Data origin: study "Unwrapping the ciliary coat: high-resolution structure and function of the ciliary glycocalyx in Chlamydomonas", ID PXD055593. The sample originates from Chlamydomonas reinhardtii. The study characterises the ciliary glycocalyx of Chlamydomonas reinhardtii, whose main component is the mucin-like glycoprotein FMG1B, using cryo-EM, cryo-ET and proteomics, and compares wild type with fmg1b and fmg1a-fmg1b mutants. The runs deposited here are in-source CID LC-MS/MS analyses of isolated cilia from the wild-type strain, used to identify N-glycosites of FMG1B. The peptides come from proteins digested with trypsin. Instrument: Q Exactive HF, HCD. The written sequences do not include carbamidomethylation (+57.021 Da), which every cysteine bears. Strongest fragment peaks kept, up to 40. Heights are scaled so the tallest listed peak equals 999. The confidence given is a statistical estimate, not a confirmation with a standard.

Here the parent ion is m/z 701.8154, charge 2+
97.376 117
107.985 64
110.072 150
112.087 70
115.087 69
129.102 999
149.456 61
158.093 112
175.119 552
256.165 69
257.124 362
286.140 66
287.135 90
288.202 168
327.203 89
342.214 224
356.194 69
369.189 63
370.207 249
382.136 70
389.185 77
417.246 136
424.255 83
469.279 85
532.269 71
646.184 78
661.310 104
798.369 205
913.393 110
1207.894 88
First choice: MKETDHEDELR
Confidence in the match: 0.90
Other candidates: KMETDHEDELR, probability 0.05
Modifications: none
Chemical formula: C56H91N17O23S
Precursor mass error: -2.3 ppm
Share of listed intensity explained: 38%
Cleavages seen: 8 of 10
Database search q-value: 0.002
From protein: Calmodulin (P04352)
Protein's organism: Chlamydomonas reinhardtii
Residues the ladder does not order: M1-E3
What each peak is for the first candidate: y1 = 175.119 | y6 = 798.369 | y2 = 288.202 | immonium H = 110.072 | y3 = 417.246 | y1-NH3 = 158.093 | y7 = 913.393 | y5 = 661.310 | b3 = 389.185 | y4 = 532.269 | internal DHE = 382.136 | immonium R-NH3 = 112.087